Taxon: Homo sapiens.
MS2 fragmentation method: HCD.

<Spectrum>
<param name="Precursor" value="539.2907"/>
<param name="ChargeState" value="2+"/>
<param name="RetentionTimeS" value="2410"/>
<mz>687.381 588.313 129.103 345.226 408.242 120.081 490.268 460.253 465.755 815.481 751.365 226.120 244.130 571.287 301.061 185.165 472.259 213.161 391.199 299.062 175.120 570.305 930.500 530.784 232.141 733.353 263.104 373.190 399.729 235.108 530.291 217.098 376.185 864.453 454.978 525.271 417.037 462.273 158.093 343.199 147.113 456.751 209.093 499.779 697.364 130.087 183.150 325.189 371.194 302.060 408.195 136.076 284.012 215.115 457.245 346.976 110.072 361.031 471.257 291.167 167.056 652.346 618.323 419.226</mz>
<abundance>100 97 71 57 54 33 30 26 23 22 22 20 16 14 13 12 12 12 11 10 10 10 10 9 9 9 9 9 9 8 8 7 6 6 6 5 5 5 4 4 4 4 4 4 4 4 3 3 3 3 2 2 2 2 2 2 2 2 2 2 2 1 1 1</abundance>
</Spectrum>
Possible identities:
1. FDKVQDLGR 0.99
Mods: none
Monoisotopic mass: 1076.5615 Da
Mass error: +5.0 ppm
Bond coverage: 8 of 8
Marked peaks: y6 (687.381), y5 (588.313), y3 (345.226), y7++ (408.242), immonium F (120.081), b4 (490.268), y4 (460.253), y8++ (465.755), y7 (815.481), internal DK (244.130), y5-NH3 (571.287), b4-H2O (472.259), b3 (391.199), y1 (175.120), y5-H2O (570.305), y8 (930.500), y2 (232.141), b6 (733.353), b2 (263.104), b3-H2O (373.190), y7-NH3++ (399.729), a2 (235.108), a4 (462.273), y1-NH3 (158.093), internal DKV (343.199), y8-H2O++ (456.751), y2-NH3 (215.115), y8-NH3++ (457.245), internal DKVQ (471.257), b5 (618.323)